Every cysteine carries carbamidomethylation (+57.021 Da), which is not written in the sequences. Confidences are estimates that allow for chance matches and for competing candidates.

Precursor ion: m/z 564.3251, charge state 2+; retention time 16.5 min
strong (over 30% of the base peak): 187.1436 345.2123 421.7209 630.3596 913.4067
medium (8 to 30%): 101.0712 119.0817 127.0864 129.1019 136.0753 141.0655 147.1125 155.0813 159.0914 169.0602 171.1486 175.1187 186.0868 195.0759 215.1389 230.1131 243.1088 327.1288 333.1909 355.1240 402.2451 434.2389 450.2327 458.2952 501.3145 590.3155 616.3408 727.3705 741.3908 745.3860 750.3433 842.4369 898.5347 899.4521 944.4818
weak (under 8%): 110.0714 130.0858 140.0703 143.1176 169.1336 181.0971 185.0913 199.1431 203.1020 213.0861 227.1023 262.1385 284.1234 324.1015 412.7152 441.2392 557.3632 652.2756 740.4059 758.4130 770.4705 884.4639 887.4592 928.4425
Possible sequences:
1. TQQNVVIPTK [probable, 90%]
Cleavages seen: 6 of 9 | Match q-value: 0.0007 | Neutral mass: 1126.636 Da | Peptide ends: one end was not made by the enzyme | Stretches of unproven order: T1-Q2, N4-V5, P8-T9
Peak labels:
y1 147.1125
y3 345.2123
y4 458.2952
y5 557.3632
y7 770.4705
y8 898.5347
b2 230.1131
y1-H2O 129.1019
y1-NH3 130.0858
b2-NH3 213.0861
imm. Q 101.0712

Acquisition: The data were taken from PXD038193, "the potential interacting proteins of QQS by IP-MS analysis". Sample: Arabidopsis thaliana. The sample: material: anthers; time: flower stage 12-15; genotype: QQS overexpression (35S:QQS-Flag); extract: anti-FLAG immunoprecipitation. For digestion, trypsin was used. MS instrument: LTQ | fragmentation: HCD.